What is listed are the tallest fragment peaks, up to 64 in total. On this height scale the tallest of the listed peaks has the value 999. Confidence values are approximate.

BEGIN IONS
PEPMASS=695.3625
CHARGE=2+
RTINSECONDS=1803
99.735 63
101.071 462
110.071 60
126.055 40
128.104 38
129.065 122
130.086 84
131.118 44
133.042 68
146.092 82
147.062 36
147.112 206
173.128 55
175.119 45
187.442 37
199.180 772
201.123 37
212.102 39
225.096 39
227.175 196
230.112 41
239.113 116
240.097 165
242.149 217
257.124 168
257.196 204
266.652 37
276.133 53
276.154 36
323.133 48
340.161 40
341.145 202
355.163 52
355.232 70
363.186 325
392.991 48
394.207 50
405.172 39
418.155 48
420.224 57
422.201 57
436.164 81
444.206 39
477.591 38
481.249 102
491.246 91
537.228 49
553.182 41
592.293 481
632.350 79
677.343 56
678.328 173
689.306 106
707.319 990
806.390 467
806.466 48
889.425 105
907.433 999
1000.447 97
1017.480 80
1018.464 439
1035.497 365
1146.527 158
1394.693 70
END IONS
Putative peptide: LLQQTVDTQSEK
Confidence: 99%
Modified residues: none | Precursor error: -3.1 ppm | Precursor neutral mass: 1388.710 Da | Order taken from the database: none
Annotation: Imm-Q at 101.071, y1-NH3 at 130.086, y1 at 147.112, int. TV-CO at 173.128, a2 at 199.180, int. TV at 201.123, int. QT-H2O at 212.102, b2 at 227.175, int. QT at 230.112, int. LQ at 242.149, int. QQ at 257.124, y2 at 276.154, b3 at 355.232, y3 at 363.186, int. QTVD at 444.206, y4 at 491.246, y5 at 592.293, y6-H2O at 689.306, y6 at 707.319, y7 at 806.390, y8-H2O at 889.425, y8 at 907.433, y9-H2O at 1017.480, y9-NH3 at 1018.464, y9 at 1035.497, y10-NH3 at 1146.527

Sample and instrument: The biological material was derived from Schistosoma mansoni. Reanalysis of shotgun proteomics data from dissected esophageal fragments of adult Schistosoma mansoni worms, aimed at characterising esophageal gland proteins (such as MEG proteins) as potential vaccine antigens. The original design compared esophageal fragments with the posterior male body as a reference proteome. Experimental condition: material: esophageal fragment of adult worm; time: adult, 45 days after mouse infection. Proteolysis: trypsin. Acquired on Q Exactive HF.